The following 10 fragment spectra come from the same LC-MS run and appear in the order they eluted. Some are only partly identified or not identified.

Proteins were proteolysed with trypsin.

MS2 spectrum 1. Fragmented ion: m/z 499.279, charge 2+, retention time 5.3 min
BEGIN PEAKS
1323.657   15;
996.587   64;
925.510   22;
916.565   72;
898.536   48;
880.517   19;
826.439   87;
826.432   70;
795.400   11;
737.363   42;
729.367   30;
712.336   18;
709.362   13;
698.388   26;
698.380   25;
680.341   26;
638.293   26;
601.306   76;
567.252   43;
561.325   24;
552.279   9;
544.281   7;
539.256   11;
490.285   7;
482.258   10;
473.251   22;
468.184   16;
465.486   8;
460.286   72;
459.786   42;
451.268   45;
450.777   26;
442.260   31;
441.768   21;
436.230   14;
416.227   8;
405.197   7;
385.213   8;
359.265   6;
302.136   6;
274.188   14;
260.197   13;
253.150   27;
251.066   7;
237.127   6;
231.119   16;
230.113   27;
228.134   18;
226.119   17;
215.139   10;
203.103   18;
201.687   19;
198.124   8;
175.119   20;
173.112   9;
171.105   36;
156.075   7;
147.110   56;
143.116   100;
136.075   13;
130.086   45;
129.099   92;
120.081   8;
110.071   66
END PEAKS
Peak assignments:
- y1 +K, 147.110
- y2 +I, 260.197
- y3 +V, 359.265
- y5 +SD, 561.325
- y6 +H, 698.380
- y7(2+) +A, 385.213
- y8 +G, 826.439
- y9 +V, 925.510
- b3 +AVG, 228.134
- b5 +AH, 436.230
- b7 +SD, 638.293
- b8 +V, 737.363
- y1-NH3, 130.086
- a2, 143.116
- a8, 709.362
- internal SDV, 302.136
- Imm-H, 110.071
Best candidate: AVGAHSDVIK as its M+1 isotope
Confidence in the match: 0.99
Cleavages seen: 8 of 9 | Order taken from the database: S6-D7

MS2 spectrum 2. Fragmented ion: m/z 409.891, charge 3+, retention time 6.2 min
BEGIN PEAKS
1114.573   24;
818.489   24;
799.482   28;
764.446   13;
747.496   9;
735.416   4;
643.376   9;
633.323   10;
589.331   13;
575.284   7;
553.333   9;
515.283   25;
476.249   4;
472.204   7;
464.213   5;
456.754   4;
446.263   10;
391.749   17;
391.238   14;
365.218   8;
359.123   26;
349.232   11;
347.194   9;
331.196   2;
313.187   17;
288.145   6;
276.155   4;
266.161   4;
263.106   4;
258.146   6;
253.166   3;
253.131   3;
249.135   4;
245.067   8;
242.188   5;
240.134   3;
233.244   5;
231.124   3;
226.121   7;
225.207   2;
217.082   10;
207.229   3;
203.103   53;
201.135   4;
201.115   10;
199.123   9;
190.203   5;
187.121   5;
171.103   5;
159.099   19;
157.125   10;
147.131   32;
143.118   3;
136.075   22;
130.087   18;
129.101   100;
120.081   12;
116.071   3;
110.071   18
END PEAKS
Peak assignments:
- y2 +EK, 276.155
- y4 +GL, 446.263
- y8(2+), 456.754
- b8(2+), 476.249
- y1-H2O, 129.101
- y1-NH3, 130.087
- y2-H2O, 258.146
- Imm-F, 120.081
- Imm-Y, 136.075
Best candidate: KWVFYGGLEK as its M+1 isotope
Confidence in the match: 0.35

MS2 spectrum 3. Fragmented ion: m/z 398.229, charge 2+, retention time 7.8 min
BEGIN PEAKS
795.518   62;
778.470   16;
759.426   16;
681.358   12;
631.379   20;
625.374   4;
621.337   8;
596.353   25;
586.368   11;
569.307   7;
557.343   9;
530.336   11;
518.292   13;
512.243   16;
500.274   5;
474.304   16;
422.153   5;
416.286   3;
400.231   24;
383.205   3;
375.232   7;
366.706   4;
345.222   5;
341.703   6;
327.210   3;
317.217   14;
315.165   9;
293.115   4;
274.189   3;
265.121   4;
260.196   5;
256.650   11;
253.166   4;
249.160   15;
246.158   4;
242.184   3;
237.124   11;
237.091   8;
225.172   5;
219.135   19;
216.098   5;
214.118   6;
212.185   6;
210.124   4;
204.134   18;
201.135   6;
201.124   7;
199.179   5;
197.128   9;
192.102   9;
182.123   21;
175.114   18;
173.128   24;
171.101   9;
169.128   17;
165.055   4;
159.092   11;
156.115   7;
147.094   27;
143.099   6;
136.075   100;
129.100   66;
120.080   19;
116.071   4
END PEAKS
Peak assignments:
- y2 +GK, 204.134
- y3 +L, 317.217
- y4 +V, 416.286
- y5 +N, 530.336
- y6 +T, 631.379
- b2 +YT, 265.121
- a2, 237.124
- internal TNV, 315.165
- Imm-Y, 136.075
Best candidate: YTNVLGK as its M+1 isotope
Confidence in the match: 0.75

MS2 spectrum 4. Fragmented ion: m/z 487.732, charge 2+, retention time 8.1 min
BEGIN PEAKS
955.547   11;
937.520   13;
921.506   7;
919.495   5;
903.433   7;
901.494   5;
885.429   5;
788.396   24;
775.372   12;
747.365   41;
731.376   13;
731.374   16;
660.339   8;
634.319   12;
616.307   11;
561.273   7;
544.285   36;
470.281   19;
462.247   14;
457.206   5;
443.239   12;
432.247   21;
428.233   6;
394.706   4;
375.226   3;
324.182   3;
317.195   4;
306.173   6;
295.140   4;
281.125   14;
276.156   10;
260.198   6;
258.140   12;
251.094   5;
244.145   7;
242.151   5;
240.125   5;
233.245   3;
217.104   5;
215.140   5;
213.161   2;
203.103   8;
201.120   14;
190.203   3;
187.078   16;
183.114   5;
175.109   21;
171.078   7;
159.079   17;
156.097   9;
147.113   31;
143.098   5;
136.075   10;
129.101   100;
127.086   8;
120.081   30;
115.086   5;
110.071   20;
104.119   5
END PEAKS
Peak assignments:
- y1 +K, 147.113
- y2 +E, 276.156
- y3 +V, 375.226
- y4 +G, 432.247
- y5 +W(+15.99), 634.319
- y6 +P, 731.374
- y7 +G, 788.396
- y7(2+), 394.706
- y5-H2O, 616.307
- a2, 159.079
Best candidate: ADGPW(+15.99)GVEK
Confidence in the match: 0.70
Runners-up: ADGP(+15.99)WGVEK (prob. 0.05)

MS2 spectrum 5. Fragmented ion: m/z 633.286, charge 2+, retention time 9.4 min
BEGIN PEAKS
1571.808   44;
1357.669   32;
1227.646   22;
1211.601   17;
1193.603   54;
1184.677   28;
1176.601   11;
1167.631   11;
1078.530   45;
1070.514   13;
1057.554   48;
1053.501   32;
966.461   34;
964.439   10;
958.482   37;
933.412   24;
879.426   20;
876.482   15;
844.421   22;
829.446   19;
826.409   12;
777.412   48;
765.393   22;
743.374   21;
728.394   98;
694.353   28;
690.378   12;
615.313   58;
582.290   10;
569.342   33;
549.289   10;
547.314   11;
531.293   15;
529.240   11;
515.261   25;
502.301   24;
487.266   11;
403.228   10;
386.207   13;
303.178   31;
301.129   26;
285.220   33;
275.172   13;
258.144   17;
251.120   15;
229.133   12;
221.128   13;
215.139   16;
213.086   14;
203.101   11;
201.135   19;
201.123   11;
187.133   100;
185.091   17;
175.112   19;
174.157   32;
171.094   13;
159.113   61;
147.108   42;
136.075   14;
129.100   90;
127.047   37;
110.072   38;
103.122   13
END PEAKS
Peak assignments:
- y2 +QR, 303.178
- y4 +LD, 531.293
- y5 +Y, 694.353
- y6 +A, 765.393
- y7 +N, 879.426
- y8 +S, 966.461
- y9 +S, 1053.501
- b2 +DP, 213.086
- a2, 185.091
- Imm-Y, 136.075
Best candidate: DPSSNAYLDQR
Confidence in the match: 0.90
Cleavages seen: 7 of 10 | Order taken from the database: D1-P2, L8-D9, Q10-R11

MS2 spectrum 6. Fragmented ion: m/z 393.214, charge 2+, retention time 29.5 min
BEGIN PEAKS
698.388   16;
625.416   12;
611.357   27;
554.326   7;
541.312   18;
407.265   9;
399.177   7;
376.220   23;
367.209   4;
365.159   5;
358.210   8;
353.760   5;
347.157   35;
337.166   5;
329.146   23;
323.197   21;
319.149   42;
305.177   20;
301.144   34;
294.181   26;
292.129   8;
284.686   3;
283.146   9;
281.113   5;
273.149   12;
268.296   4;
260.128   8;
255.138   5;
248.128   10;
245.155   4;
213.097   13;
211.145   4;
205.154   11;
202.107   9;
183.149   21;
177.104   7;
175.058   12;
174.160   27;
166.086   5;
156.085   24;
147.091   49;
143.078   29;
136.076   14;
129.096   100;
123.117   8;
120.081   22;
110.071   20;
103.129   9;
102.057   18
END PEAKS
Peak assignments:
- y2 +FK, 294.181
- y3 +I, 407.265
- y4 +F, 554.326
- y5 +G, 611.357
- y6 +S, 698.388
- Imm-F, 120.081
Best candidate: SSGFIFK
Confidence in the match: 0.85
Cleavages seen: 5 of 6 | Peptide ends: one end was not made by the enzyme | Order taken from the database: F6-K7

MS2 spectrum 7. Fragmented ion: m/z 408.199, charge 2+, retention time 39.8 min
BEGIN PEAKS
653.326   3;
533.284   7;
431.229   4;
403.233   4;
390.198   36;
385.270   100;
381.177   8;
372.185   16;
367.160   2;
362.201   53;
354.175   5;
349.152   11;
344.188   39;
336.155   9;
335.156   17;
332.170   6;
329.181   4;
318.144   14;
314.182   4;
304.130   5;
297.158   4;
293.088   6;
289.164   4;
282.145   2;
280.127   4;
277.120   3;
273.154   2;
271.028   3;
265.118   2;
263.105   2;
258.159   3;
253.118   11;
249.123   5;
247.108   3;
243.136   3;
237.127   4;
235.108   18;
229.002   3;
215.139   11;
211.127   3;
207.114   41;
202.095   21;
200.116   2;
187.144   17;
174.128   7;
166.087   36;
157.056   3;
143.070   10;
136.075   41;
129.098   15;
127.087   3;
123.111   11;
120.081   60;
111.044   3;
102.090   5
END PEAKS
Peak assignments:
- y1 +F, 166.087
- y2 +S, 253.118
- y3 +N, 367.160
- b2 +AY, 235.108
- b3 +T, 336.155
- y3-H2O, 349.152
- b3-H2O, 318.144
- b4-H2O, 431.229
- a2, 207.114
- internal TIN, 329.181
- Imm-F, 120.081
- Imm-Y, 136.075
Best candidate: AYTINSF
Confidence in the match: 0.95
Cleavages seen: 5 of 6 | Peptide ends: one end was not made by the enzyme | Order taken from the database: A1-Y2

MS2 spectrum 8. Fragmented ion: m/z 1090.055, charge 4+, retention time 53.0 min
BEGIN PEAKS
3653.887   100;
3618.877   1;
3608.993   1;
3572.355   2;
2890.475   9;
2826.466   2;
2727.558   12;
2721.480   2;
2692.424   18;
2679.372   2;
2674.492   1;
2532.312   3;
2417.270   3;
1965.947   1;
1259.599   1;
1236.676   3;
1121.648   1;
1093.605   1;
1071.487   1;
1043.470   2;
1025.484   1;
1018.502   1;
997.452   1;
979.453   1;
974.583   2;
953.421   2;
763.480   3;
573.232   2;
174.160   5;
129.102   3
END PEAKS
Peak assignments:
- y9, 1121.648
- y10 +D, 1236.676
- b27, 2826.466
Best candidate: KATVAFFPHGLGHLLGMDTHDVGGRPNYEDANPYLKFLR as its M+3 isotope
Confidence in the match: 0.45
Runners-up: KATVAFFPHGLGHLLGMDTHDVGGRPN(+0.98)YEDANPYLKFLR as its M+2 isotope (prob. 0.15)

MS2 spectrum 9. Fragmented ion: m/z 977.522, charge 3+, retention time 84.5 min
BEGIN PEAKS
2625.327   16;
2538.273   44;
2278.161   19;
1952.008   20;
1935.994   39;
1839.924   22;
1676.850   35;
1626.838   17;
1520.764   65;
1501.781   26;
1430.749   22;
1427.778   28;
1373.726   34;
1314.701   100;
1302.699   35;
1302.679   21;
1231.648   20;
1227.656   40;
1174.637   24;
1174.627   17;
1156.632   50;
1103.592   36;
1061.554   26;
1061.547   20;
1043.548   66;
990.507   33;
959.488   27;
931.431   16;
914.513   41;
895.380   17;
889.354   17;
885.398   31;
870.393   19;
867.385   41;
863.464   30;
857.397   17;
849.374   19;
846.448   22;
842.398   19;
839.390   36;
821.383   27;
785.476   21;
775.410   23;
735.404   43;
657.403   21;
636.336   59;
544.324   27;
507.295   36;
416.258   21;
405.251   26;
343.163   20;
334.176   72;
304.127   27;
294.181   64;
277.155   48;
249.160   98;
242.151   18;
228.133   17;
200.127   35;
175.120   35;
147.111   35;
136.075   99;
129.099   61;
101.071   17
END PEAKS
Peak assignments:
- y1 +K, 147.111
- y2 +F, 294.181
- y11(2+), 636.336
- y18(2+), 1043.548
- b2 +NL, 228.133
- b11, 1227.656
- b12 +S, 1314.701
- b13 +L, 1427.778
- y2-NH3, 277.155
- internal SFV, 334.176
- Imm-Q, 101.071
Best candidate: NLQVSLTSKQQSLETAMSFVARNTFK as its M+2 isotope
Confidence in the match: 0.70

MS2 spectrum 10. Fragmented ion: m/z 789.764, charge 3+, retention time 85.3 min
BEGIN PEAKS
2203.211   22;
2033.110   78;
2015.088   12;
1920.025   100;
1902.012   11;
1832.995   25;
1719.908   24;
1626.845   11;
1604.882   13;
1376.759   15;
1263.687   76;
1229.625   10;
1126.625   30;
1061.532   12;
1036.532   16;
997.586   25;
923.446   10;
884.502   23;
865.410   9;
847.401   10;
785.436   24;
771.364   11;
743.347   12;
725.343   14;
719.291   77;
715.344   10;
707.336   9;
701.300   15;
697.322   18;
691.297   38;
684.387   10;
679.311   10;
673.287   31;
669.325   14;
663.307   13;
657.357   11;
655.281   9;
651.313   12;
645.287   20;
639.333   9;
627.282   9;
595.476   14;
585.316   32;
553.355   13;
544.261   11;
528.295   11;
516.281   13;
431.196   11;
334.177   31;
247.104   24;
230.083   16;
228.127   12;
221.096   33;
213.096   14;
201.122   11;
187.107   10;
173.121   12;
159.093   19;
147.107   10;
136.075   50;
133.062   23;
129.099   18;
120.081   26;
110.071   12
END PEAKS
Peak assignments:
- y4, 528.295
- y5 +G, 585.316
- y6 +V, 684.387
- y7 +T, 785.436
- y16, 1832.995
- y17 +S, 1920.025
- y18 +I, 2033.110
- y20 +GI, 2203.211
- b2 +YG, 221.096
- b3 +I, 334.177
- y17-H2O, 1902.012
- y18-H2O, 2015.088
- b5-H2O, 516.281
- Imm-H, 110.071
- Imm-F, 120.081
- Imm-Y, 136.075
Best candidate: YGIISVDDLIHEIITVGPHFK as its M+1 isotope
Confidence in the match: 0.90
Cleavages seen: 9 of 20 | Order taken from the database: V6-I14, P18-K21